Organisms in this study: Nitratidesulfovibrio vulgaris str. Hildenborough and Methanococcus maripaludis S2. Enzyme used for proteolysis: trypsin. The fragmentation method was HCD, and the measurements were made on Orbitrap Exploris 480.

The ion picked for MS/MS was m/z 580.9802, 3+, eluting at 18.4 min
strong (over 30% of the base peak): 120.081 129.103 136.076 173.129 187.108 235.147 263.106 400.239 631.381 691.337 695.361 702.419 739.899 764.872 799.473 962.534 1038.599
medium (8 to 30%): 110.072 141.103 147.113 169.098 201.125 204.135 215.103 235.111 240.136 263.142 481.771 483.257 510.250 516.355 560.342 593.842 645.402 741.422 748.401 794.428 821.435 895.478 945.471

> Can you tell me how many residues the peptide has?
The peptide is 15 residues long.

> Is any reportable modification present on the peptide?
No modifications to list.

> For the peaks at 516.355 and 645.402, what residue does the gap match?
Observed difference: 129.047. Matching residue: glutamate (E). Residue mass: 129.043.

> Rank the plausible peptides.
VYYEKDANLEALKGK
How sure: confident, 99%

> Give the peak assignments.
187.108 = y2-17 | 129.103 = y1-18 | 136.076 = imm. Y | 235.147 = a2 | 739.899 = y13^2 | 821.435 = y14^2 | 147.113 = y1 | 516.355 = y5 | 645.402 = y6 | 204.135 = y2 | 263.142 = b2 | 593.842 = y11^2